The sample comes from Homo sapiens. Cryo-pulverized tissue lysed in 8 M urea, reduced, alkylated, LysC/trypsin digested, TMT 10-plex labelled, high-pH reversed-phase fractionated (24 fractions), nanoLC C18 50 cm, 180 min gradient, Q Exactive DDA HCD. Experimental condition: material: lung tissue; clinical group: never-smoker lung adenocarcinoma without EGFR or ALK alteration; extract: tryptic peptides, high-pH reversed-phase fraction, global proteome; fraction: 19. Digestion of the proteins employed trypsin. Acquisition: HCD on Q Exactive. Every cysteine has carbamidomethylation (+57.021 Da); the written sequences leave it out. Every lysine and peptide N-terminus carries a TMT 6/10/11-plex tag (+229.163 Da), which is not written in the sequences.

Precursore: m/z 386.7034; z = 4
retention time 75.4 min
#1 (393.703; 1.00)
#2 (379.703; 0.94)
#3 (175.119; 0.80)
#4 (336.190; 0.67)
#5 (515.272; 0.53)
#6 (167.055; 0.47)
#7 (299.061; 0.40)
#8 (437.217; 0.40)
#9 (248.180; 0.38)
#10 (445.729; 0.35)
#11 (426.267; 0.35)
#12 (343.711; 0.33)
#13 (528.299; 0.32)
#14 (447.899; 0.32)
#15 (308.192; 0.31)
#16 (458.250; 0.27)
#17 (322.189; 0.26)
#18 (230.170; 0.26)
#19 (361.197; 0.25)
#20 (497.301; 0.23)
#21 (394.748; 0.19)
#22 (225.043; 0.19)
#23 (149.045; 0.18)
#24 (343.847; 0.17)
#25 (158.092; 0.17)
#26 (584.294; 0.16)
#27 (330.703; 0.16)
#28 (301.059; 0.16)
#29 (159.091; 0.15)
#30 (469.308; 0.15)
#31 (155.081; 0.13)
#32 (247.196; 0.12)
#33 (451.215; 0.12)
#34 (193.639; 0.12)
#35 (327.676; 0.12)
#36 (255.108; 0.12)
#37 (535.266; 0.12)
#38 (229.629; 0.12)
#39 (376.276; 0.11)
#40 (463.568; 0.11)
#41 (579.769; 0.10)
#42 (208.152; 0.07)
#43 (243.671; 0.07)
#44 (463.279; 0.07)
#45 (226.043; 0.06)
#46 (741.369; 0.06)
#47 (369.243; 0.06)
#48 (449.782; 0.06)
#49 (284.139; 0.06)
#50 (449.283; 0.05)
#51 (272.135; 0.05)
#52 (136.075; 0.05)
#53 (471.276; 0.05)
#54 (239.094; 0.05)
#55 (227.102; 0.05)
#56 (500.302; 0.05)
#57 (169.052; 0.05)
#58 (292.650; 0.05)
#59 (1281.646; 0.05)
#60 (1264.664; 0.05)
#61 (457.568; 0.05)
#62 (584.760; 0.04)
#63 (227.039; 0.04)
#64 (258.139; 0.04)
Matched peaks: y6(2+) = 393.703 | b5(2+) = 379.703 | y1 = 175.119 | y5(2+) = 336.190 | y4 = 515.272 | b6(2+) = 437.217 | b2-NH3 = 426.267 | y3 = 458.250 | b4(2+) = 322.189 | intact tag = 230.170 | y2 = 361.197 | b3-NH3 = 497.301 | b7(3+) = 343.847 | y1-NH3 = 158.092 | immonium W = 159.091 | internal GP = 155.081 | y7(2+) = 451.215 | b1(2+) = 193.639 | y5-NH3(2+) = 327.676 | b8-NH3(2+) = 535.266 | y3(2+) = 229.629 | y10(2+) = 579.769 | b5-NH3 = 741.369 | internal PW = 284.139 | internal DR = 272.135 | y4(2+) = 258.139
Matches:
#1 RGAEDDRGPWR, 99%
Mods: only the fixed ones
Explained intensity: 57%
Bond coverage: 8 of 10
Taxon: Homo sapiens